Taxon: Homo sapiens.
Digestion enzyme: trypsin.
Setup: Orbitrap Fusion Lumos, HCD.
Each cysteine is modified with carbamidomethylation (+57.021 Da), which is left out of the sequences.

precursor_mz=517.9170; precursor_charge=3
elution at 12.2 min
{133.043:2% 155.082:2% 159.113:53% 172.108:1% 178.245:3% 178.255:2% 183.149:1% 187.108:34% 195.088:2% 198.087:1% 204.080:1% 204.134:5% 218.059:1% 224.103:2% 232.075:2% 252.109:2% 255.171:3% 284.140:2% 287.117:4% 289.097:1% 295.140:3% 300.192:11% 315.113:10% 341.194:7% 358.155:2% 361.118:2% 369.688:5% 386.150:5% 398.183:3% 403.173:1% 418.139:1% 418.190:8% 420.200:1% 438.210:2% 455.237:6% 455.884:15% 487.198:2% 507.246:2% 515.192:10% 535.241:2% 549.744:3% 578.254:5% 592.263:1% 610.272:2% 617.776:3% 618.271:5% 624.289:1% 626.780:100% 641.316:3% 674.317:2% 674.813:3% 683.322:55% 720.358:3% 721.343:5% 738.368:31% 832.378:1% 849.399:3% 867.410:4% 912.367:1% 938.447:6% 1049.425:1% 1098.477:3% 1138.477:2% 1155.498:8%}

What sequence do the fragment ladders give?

The precursor ion (m/z 517.9170, charge 3+) has a neutral mass of 1550.729 Da.

y series, read from the C-terminus, beginning at water plus a proton (19.018):
y2 204.134: +185.116 = possibly G + K
y3 341.194: +137.060 = H
y4 455.237: +114.043 = N
y5 641.316: +186.079 = W
y6 738.368: +97.052 = P
y7 867.410: +129.042 = E
y8 938.447: +71.037 = A
y9 1098.477: +160.030 = C(+57.02)
y10 1155.498: +57.021 = G
From: last y ion; to: whole peptide (MH+); difference: 396.24 = a stretch of undetermined residues

b ladder, read from the N-terminal end, beginning with a proton (1.007):
b2 187.108: +186.101 = possibly S + V
b3 300.192: +113.084 = L/I

b 300.192 plus y 1155.498 differs from the neutral mass plus two protons by 97.05 = P

Combined: <gap 186.101>LPGCAEPWNH<gap 185.116>. These steps give only the mass of each gap. Any L could be I.

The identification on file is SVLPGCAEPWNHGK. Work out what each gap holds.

The gap of 186.101 is SV, calculated 186.100.
The gap of 185.116 is GK, calculated 185.116.
Whole peptide: calculated 1550.730 Da, measured 1550.729.

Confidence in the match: 0.99
Explained peaks:
m/z 626.780: y11²⁺
m/z 683.322: y12²⁺
m/z 159.113: a2
m/z 187.108: b2
m/z 738.368: y6
m/z 455.884: y12³⁺
m/z 300.192: b3
m/z 315.113: internal PGC
m/z 515.192: internal PGCAE
m/z 418.190: y11³⁺
m/z 1155.498: y10
m/z 341.194: y3
m/z 938.447: y8
m/z 455.237: y4
m/z 386.150: internal PGCA
m/z 578.254: y10²⁺
m/z 369.688: y6²⁺
m/z 618.271: y11-NH3²⁺
m/z 721.343: y6-NH3
m/z 204.134: y2
m/z 867.410: y7
m/z 641.316: y5
m/z 849.399: y7-H2O
m/z 617.776: y11-H2O²⁺
m/z 549.744: y9²⁺
m/z 398.183: internal PWN
m/z 1098.477: y9
m/z 674.813: b12²⁺
m/z 155.082: internal PG
m/z 361.118: internal CAE
m/z 535.241: internal PWNH
m/z 252.109: internal NH
m/z 133.043: imm C(cam)
m/z 438.210: y4-NH3
m/z 284.140: internal PW
m/z 674.317: y12-H2O²⁺
m/z 195.088: internal HG
m/z 1138.477: y10-NH3
m/z 232.075: internal CA
m/z 289.097: internal GCA
m/z 204.080: internal CA-CO
m/z 218.059: internal GC
m/z 592.263: internal PWNHG
m/z 624.289: y5-NH3
m/z 418.139: internal GCAE